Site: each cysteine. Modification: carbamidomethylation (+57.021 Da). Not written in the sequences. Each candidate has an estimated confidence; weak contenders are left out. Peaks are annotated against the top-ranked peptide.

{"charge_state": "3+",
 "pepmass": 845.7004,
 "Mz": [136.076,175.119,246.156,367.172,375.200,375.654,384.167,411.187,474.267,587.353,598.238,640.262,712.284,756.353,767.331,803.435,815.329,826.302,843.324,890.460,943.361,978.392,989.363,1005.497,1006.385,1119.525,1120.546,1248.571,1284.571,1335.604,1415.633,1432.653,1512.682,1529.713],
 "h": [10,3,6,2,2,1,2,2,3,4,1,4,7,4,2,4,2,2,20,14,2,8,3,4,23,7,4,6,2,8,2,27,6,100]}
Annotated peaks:
- 175.119: y1 +R
- 246.156: y2 +A
- 375.200: y3 +E
- 474.267: y4 +V
- 587.353: y5 +L
- 803.435: y7 +SE
- 890.460: y8 +S
- 1005.497: y9 +D
- 1119.525: y10 +N
- 1248.571: y11 +E
- 1335.604: y12 +S
- 1432.653: y13 +P
- 1529.713: y14 +P
- 367.172: b4
- 598.238: b6 +CA
- 712.284: b7 +N
- 843.324: b8 +M
- 1006.385: b9 +Y
- 1415.633: y13-NH3
- 1512.682: y14-NH3
- 756.353: y14-H2O++
- 826.302: b8-NH3
- 989.363: b9-NH3
- 815.329: a8
- 978.392: a9
- 411.187: PPSE internal
- 640.262: PPSEND internal
- 136.076: Imm-Y
What it could be: {"GTAHCANMYPPSENDSSELVEAR": "99%"}
Theoretical neutral mass: 2534.0802 Da
Intensity explained: 96%
Protein match: Serine protease K12H4.7 (LOC113496074, A0A7E5VRR0)
Position in protein: 458-480
Order taken from the database: G1-H4, C5-A6, S17-E18

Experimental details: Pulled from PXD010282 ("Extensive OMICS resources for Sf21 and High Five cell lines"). Species listed for the study: Spodoptera frugiperda and Trichoplusia ni. Experimental condition: strain: High Five; material: cells; extract: tryptic peptides, high pH reversed-phase prefractionated; method: MaxQuant Andromeda peak list, HCD FTMS. The protease used was trypsin. Multiply charged fragments may be listed at their singly charged m/z, since the data were charge-deconvoluted.